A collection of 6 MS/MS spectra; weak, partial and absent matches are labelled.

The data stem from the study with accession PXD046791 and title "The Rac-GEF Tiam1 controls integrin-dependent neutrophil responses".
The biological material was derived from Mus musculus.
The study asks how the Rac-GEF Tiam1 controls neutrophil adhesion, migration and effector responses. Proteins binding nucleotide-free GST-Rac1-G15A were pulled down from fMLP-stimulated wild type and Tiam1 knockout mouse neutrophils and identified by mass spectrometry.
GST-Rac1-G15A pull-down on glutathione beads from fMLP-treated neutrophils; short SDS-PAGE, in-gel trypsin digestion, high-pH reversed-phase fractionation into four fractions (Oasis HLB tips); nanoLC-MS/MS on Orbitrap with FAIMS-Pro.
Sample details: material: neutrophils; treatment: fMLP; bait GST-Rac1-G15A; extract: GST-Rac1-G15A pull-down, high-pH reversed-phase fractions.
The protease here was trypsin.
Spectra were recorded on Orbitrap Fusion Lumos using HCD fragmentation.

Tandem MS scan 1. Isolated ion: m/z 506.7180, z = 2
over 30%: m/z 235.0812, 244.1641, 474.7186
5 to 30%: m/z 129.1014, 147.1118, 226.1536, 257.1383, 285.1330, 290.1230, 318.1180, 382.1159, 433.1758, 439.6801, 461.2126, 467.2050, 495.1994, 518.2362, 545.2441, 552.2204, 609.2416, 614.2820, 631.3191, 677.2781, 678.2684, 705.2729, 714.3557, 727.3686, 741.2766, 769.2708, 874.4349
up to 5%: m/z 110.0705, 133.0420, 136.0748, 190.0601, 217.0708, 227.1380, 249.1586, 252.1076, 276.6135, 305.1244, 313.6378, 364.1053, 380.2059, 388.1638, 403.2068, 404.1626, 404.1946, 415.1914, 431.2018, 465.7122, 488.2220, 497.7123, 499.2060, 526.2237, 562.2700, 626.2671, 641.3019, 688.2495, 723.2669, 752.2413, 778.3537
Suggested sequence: HN(-nh3)M(ox)LGGC(cam)PK
ID confidence: 75%
Competing matches: something unlisted, 25%
Peak identities: 110.0705 = immonium H, 129.1014 = y1-18, 133.0420 = immonium C(cam), 147.1118 = y1, 217.0708 = b2-18, 226.1536 = y2-18, 227.1380 = y2-17, 235.0812 = b2, 244.1641 = y2, 276.6135 = b5^2+, 305.1244 = b6^2+, 318.1180 = b3-64, 364.1053 = b3-18, 382.1159 = b3, 388.1638 = int. LGGC(cam), 404.1946 = y3, 431.2018 = b4-64, 461.2126 = y4, 467.2050 = a4, 474.7186 = prec-64^2+, 488.2220 = b5-64, 495.1994 = b4, 497.7123 = prec-18^2+, 518.2362 = y5, 545.2441 = b6-64, 552.2204 = b5, 609.2416 = b6, 631.3191 = y6, 705.2729 = b7-64, 714.3557 = y7-64, 741.2766 = a7, 752.2413 = b7-17, 769.2708 = b7, 778.3537 = y7

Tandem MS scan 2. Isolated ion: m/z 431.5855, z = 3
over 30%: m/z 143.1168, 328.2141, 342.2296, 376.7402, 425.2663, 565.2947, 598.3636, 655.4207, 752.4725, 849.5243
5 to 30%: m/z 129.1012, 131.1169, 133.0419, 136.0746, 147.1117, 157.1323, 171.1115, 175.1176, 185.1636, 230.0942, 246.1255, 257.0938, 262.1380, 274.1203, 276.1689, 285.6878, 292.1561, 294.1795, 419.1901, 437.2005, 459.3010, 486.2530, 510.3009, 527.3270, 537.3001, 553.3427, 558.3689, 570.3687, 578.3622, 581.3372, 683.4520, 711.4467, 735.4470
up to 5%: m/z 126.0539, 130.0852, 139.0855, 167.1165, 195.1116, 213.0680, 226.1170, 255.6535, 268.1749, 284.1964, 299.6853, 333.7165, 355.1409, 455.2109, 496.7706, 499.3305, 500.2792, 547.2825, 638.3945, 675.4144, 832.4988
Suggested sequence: AVLC(cam)PPPVK(fo)KR
ID confidence: 55%
Competing matches: AVLC(cam)PPPVKK(fo)R, 35%
These differ only in where the modification sits.
Protein match: Ras-related C3 botulinum toxin substrate 1 (Rac1, P63001)
Peak identities (top candidate): 133.0419 = immonium C(cam), 143.1168 = a2, 167.1165 = int. PP-28, 171.1115 = b2, 175.1176 = y1, 195.1116 = int. PP, 246.1255 = int. LC(cam)-28, 274.1203 = int. LC(cam), 284.1964 = b3, 294.1795 = int. PPV, 328.2141 = y5^2+, 355.1409 = int. C(cam)PP, 376.7402 = y6^2+, 425.2663 = y7^2+, 459.3010 = y3, 496.7706 = y8-17^2+, 558.3689 = y4, 578.3622 = int. PPVK(fo)K, 638.3945 = y5-17, 655.4207 = y5, 675.4144 = int. PPPVK(fo)K, 735.4470 = y6-17, 752.4725 = y6, 832.4988 = y7-17, 849.5243 = y7

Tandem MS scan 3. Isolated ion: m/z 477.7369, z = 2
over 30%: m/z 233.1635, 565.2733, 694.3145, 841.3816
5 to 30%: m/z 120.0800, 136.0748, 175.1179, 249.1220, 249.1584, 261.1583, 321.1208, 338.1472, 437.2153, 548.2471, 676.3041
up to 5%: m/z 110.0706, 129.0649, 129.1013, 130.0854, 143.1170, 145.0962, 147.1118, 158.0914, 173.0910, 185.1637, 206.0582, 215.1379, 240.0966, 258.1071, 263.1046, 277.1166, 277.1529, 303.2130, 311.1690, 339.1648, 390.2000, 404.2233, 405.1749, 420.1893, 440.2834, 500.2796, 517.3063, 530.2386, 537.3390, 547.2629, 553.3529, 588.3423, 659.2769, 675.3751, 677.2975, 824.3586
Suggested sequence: LFEQVM(diox)R
ID confidence: 90%
Competing matches: none found
Bonds covered: 6 of 6
Protein match: Myeloperoxidase (Mpo, P11247)
Peak identities: 120.0800 = immonium F, 158.0914 = y1-17, 175.1179 = y1, 233.1635 = a2, 240.0966 = int. EQ-18, 249.1220 = int. FE-28, 258.1071 = int. EQ, 261.1583 = b2, 263.1046 = int. VM(diox), 277.1166 = int. FE, 321.1208 = y2-17, 338.1472 = y2, 390.2000 = b3, 405.1749 = int. FEQ, 420.1893 = y3-17, 437.2153 = y3, 547.2629 = y4-18, 548.2471 = y4-17, 565.2733 = y4, 676.3041 = y5-18, 694.3145 = y5, 824.3586 = y6-17, 841.3816 = y6

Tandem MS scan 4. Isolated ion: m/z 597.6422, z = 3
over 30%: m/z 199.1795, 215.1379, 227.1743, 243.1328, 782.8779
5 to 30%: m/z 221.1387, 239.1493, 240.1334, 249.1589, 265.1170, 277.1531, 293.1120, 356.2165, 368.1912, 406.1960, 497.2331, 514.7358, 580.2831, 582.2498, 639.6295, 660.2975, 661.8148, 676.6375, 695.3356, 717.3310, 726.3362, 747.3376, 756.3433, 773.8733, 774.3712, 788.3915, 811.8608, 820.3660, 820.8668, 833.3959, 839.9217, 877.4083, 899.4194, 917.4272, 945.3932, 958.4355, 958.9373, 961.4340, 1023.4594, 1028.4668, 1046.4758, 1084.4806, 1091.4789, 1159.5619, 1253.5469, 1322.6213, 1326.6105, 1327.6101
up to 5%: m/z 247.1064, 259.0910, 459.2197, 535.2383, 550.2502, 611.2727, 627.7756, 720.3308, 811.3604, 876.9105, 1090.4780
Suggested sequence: LLIERATNQDWM(diox)LR
ID confidence: 25%
Competing matches: LLIERATNQDW(diox)MLR, 15%; something unlisted, 60%
These differ only in where the modification sits.
Peak identities (top candidate): 199.1795 = a2, 227.1743 = b2, 356.2165 = int. LIE, 661.8148 = y10^2+, 717.3310 = y11-18^2+, 726.3362 = y11^2+, 773.8733 = y12-18^2+, 774.3712 = y12-17^2+, 782.8779 = y12^2+, 1322.6213 = y10

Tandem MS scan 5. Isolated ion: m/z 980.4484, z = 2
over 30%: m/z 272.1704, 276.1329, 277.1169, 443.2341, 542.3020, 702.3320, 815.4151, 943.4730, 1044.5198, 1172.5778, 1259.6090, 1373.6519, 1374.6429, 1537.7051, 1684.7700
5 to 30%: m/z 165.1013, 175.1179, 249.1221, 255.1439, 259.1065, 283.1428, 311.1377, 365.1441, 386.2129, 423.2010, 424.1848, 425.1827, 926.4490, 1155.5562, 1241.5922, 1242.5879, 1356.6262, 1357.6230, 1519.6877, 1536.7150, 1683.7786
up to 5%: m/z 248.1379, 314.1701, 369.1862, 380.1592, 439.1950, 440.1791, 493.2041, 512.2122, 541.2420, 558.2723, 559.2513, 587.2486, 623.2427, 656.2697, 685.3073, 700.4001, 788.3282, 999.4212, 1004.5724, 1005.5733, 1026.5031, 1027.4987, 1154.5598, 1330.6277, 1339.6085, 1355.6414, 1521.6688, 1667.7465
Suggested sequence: FQ(deam)FYNSQTQIC(cam)VGNPR
ID confidence: 55%
Competing matches: something unlisted, 45%
Peak identities: 175.1179 = y1, 249.1221 = a2, 255.1439 = y2-17, 259.1065 = b2-18, 272.1704 = y2, 277.1169 = b2, 283.1428 = int. FY-28, 311.1377 = int. FY, 365.1441 = int. YNS, 369.1862 = y3-17, 386.2129 = y3, 424.1848 = b3, 425.1827 = int. FYN, 440.1791 = int. Q(deam)FY, 443.2341 = y4, 493.2041 = int. YNSQ, 512.2122 = int. FYNS, 542.3020 = y5, 559.2513 = a4, 587.2486 = b4, 685.3073 = y6-17, 702.3320 = y6, 788.3282 = b6, 815.4151 = y7, 926.4490 = y8-17, 943.4730 = y8, 999.4212 = b8-18, 1026.5031 = y9-18, 1027.4987 = y9-17, 1044.5198 = y9, 1154.5598 = y10-18, 1155.5562 = y10-17, 1172.5778 = y10, 1241.5922 = y11-18, 1242.5879 = y11-17, 1259.6090 = y11, 1355.6414 = y12-18, 1356.6262 = y12-17, 1357.6230 = y12-17 13C, 1373.6519 = y12, 1519.6877 = y13-17, 1536.7150 = y13, 1537.7051 = y13 13C, 1683.7786 = y14

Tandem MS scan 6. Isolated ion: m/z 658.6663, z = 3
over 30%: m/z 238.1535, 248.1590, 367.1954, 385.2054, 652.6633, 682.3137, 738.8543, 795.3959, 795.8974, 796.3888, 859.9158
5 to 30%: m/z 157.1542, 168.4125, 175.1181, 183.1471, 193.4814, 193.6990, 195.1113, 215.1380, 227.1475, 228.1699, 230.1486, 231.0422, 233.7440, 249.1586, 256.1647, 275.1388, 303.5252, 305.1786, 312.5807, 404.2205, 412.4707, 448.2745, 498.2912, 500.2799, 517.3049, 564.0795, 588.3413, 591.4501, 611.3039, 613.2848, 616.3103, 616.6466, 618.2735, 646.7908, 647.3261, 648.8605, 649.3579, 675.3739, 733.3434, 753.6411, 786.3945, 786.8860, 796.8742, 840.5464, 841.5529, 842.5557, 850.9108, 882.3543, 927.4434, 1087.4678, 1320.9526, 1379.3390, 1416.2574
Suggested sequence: VK(fo)ELLANRDDC(cam)PSTVTK
ID confidence: 25%
Competing matches: (fo)-VKELLANRDDC(cam)PSTVTK, 15%; something unlisted, 60%
These differ only in where the modification sits.
Peak identities (top candidate): 228.1699 = a2, 230.1486 = y2-18, 238.1535 = b2-18, 248.1590 = y2, 256.1647 = b2, 367.1954 = b3-18, 385.2054 = b3, 448.2745 = y4, 498.2912 = b4, 646.7908 = y11^2+, 652.6633 = prec-18^3+, 682.3137 = y12^2+, 738.8543 = y13^2+, 786.3945 = y14-18^2+, 786.8860 = y14-17^2+, 795.3959 = y14^2+, 795.8974 = y14^2+ 13C, 850.9108 = y15-18^2+, 859.9158 = y15^2+